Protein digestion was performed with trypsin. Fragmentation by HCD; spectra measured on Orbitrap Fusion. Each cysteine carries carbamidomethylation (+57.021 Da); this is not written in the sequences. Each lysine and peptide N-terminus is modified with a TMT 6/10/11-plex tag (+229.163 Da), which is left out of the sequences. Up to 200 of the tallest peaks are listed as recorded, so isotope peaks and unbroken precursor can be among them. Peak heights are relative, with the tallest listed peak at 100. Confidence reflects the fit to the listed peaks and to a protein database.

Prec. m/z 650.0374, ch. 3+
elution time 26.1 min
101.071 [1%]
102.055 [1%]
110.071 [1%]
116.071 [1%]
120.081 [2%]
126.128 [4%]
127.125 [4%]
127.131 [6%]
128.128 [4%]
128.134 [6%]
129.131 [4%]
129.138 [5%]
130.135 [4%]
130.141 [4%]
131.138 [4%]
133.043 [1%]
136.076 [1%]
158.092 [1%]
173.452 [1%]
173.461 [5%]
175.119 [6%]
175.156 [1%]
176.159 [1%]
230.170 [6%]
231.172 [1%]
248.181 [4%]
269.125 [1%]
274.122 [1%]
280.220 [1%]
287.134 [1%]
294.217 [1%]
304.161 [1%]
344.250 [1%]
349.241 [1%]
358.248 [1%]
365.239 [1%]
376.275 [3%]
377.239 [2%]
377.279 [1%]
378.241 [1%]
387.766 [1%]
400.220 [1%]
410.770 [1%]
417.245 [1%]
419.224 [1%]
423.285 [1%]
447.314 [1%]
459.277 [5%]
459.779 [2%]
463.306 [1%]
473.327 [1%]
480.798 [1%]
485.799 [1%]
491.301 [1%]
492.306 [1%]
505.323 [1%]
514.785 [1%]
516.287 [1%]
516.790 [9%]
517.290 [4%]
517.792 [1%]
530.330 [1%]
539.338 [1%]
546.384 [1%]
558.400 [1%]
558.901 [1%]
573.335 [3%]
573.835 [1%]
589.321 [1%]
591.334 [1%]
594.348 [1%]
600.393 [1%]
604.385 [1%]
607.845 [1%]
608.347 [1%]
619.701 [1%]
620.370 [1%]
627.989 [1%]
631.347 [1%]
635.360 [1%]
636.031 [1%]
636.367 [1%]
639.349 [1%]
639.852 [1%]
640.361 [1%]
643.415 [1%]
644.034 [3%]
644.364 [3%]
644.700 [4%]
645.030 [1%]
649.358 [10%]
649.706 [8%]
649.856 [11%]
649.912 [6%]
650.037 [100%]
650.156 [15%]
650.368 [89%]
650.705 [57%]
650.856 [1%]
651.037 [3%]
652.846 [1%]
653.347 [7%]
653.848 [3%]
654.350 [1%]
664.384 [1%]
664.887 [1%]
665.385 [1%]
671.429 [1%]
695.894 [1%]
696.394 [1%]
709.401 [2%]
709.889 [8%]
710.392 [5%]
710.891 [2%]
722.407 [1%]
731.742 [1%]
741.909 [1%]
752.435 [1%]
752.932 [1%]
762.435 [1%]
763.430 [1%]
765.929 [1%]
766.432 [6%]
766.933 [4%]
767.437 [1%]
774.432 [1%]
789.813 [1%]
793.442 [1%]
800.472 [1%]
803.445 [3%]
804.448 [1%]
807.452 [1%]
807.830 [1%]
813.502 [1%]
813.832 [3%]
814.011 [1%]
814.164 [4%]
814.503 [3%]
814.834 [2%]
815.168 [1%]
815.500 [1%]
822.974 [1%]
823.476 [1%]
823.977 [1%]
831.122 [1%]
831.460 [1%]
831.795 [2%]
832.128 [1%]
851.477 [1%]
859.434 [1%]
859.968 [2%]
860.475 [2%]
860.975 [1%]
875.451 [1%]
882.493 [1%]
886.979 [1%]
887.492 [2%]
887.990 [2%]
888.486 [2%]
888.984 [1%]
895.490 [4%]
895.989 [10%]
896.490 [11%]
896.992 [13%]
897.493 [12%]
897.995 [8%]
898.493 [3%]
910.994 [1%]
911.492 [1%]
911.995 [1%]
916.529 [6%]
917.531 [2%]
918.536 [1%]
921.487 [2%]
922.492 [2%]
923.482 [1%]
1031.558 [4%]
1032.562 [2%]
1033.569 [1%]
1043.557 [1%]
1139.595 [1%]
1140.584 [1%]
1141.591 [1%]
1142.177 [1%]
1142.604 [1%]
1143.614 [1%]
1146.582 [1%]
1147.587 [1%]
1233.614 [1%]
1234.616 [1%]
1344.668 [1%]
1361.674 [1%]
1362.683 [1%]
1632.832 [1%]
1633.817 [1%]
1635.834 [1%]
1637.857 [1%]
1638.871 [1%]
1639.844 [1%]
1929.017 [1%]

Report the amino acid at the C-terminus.
R, arginine.

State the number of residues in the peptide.
Length: 12 residues.

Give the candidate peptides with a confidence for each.
  KQSDDICLLLER, probability 99%

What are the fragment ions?
101.071 (immonium Q), 102.055 (immonium E), 126.128 (tag reporter), 127.125 (tag reporter), 127.131 (tag reporter), 128.128 (tag reporter), 128.134 (tag reporter), 129.131 (tag reporter), 129.138 (tag reporter), 130.135 (tag reporter), 130.141 (tag reporter), 131.138 (tag reporter), 133.043 (immonium C(cam)), 158.092 (y1-NH3), 175.119 (y1), 230.170 (intact tag), 231.172 (intact tag M+1), 274.122 (internal-IC), 287.134 (y2-NH3), 294.217 (b1++), 304.161 (y2), 349.241 (b2-H2O++), 358.248 (b2++), 400.220 (y3-NH3), 417.245 (y3), 459.277 (b4++), 459.779 (b4++ M+1), 516.790 (b5++), 517.290 (b5++ M+1), 517.792 (b5++ M+2), 530.330 (y4), 573.335 (b6++), 573.835 (b6++ M+1), 643.415 (y5), 644.034 (p-H2O+++), 644.364 (p-H2O+++ M+1), 644.700 (p-H2O+++ M+2), 645.030 (p-H2O+++ M+3), 650.037 (p+++), 650.368 (p+++ M+1), 650.705 (p+++ M+2), 651.037 (p+++ M+3), 653.347 (b7++), 653.848 (b7++ M+1), 654.350 (b7++ M+2), 709.889 (b8++), 710.392 (b8++ M+1), 710.891 (b8++ M+2), 766.432 (b9++), 766.933 (b9++ M+1), 767.437 (b9++ M+2), 803.445 (y6), 804.448 (y6 M+1), 822.974 (b10++), 823.476 (b10++ M+1), 823.977 (b10++ M+2), 887.492 (b11++), 887.990 (b11++ M+1), 888.486 (b11++ M+2), 888.984 (b11++ M+3), 916.529 (y7), 917.531 (y7 M+1), 918.536 (y7 M+2), 1031.558 (y8), 1032.562 (y8 M+1), 1033.569 (y8 M+2), 1146.582 (y9), 1147.587 (y9 M+1), 1233.614 (y10), 1234.616 (y10 M+1), 1361.674 (y11), 1362.683 (y11 M+1)

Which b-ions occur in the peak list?
b1, b2, b4, b5, b6, b7, b8, b9, b10 and b11.

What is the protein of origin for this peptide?
Dynein regulatory complex protein 1 (DRC1, Q96MC2), residues 195 to 206.

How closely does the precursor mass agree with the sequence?
Error in ppm: +2.0 (calculated m/z 650.0361).

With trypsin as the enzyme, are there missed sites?
Uncut after K1; total 1.